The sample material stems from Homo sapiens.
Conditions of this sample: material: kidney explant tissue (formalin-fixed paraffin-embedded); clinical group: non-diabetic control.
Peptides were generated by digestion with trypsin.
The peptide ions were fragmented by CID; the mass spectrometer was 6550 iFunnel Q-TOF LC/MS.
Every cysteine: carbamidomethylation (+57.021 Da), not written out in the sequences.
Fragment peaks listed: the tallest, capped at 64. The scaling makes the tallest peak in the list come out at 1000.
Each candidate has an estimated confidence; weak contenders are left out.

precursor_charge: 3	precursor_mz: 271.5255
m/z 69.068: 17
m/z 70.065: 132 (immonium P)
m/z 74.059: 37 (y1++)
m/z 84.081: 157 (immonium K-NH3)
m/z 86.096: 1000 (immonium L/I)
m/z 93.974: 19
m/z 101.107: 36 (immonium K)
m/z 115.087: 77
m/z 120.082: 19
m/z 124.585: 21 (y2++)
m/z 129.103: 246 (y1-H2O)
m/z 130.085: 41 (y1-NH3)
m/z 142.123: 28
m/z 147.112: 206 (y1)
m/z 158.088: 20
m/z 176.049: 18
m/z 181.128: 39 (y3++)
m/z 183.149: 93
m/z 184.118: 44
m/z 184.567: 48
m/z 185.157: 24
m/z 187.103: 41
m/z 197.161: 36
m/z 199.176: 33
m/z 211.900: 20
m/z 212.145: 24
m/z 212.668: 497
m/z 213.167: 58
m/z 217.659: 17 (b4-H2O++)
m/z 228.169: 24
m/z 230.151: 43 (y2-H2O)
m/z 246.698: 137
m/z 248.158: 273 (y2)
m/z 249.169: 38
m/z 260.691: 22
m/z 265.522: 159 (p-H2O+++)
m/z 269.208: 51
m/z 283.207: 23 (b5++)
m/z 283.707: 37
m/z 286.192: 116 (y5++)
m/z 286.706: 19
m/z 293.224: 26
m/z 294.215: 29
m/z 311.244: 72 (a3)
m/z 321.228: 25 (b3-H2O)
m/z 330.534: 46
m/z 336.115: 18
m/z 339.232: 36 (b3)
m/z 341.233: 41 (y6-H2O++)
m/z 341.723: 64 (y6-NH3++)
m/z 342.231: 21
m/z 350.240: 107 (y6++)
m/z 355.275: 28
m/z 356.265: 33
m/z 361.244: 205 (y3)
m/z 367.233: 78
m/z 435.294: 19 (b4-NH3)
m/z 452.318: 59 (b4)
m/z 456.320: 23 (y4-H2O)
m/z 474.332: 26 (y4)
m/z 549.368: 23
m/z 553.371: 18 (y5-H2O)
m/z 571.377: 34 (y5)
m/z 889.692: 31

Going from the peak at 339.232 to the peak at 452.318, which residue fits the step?
Gap: 113.086 | Match: leucine or isoleucine (L/I) | Residue mass: 113.084

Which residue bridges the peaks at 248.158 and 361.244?
The spacing of 113.086 matches leucine or isoleucine (L/I), whose residue mass is 113.084.

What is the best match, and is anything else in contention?
LKPILTK (prob. 0.99)

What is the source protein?
Neprilysin (MME, P08473), residues 355 to 361.

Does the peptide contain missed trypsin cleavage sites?
No missed sites.